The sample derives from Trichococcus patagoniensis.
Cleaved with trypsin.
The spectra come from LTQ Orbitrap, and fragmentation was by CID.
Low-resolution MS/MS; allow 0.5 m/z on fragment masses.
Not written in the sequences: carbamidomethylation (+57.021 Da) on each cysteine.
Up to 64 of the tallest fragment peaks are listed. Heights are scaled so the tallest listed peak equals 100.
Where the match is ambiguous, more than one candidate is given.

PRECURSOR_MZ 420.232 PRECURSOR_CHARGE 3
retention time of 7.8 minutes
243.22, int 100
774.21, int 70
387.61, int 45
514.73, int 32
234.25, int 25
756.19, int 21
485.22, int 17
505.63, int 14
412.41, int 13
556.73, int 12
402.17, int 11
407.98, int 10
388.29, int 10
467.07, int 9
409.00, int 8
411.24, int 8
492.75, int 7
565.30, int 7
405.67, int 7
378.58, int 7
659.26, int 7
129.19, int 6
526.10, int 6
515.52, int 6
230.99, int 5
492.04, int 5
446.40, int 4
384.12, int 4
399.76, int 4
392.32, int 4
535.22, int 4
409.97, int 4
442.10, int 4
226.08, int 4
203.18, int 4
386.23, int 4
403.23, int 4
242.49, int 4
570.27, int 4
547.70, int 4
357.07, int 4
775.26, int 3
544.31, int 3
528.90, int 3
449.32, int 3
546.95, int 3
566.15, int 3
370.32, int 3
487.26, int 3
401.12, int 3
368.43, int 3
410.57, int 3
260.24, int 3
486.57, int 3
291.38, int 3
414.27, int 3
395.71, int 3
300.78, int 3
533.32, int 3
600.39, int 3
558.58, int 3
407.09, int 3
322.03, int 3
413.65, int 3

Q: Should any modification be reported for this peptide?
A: None.

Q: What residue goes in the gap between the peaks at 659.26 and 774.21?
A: A gap of 114.95 fits aspartate (D), residue mass 115.03.

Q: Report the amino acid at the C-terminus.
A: K, lysine.

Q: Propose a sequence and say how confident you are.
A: TEHYKDPKLK
Match probability: 99%

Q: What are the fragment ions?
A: {"230.99": "b2", "243.22": "y4^2", "387.61": "b6^2", "388.29": "y3", "485.22": "y4", "505.63": "y8-H2O^2", "514.73": "y8^2", "556.73": "b9^2", "659.26": "b5", "756.19": "b6-H2O", "774.21": "b6", "775.26": "b6 M+1"}

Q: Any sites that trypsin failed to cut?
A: Total missed: 2 (after K5 and K8).

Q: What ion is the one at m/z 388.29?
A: The m/z 388.29 peak is y3, meaning the last 3 residues (KLK), charge 1+.

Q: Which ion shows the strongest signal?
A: Ion: y4^2. m/z: 243.22. Corresponds to the last 4 residues (PKLK), charge 2+.